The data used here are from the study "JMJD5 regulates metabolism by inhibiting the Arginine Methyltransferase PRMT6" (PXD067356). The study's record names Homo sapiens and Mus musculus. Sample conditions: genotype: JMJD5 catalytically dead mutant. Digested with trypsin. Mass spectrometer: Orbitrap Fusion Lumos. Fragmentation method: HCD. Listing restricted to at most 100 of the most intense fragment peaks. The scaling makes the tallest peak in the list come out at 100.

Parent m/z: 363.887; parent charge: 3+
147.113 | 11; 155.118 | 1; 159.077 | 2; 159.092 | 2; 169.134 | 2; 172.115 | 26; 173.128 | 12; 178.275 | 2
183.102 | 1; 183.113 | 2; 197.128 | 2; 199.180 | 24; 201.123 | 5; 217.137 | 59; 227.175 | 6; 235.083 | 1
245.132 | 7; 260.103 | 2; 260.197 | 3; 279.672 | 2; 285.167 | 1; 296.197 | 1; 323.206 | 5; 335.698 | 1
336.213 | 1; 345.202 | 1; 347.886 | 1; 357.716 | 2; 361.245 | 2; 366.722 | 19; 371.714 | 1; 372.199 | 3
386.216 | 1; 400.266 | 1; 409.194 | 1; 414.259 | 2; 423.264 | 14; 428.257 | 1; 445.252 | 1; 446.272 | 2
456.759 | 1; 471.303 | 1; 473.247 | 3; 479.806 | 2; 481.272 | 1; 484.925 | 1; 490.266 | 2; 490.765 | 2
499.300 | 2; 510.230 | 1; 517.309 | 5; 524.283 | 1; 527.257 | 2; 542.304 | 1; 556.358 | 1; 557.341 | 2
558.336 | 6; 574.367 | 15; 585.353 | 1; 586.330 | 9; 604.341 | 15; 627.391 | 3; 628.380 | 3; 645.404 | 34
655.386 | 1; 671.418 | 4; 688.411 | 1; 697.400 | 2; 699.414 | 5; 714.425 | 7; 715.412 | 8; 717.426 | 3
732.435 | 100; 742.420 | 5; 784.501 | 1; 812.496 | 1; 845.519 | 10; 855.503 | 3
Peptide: MLLSAGRTIK (0.99)
Modifications: none
Share of listed intensity explained: 73%
Cleavages seen: 8 of 9
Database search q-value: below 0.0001
Precursor neutral mass: 1088.639 Da
Peak annotations: y1+ 147.113, internal-SA 159.077, internal-LS-CO 173.128, internal-LS-H2O 183.113, internal-LL-CO 199.180, internal-LS 201.123, a2+ 217.137, internal-LL 227.175, b2+ 245.132, y2+ 260.197, internal-AGR 285.167, y6++ 323.206, y7-H2O++ 357.716, y3+ 361.245, y7++ 366.722, internal-SAGR 372.199, internal-AGRT 386.216, y8-H2O++ 414.259, y8++ 423.264, b4+ 445.252, y9++ 479.806, y5-H2O+ 556.358, y5-NH3+ 557.341, y5+ 574.367, y6-H2O+ 627.391, y6-NH3+ 628.380, y6+ 645.404, y7-H2O+ 714.425, y7-NH3+ 715.412, y7+ 732.435, y8+ 845.519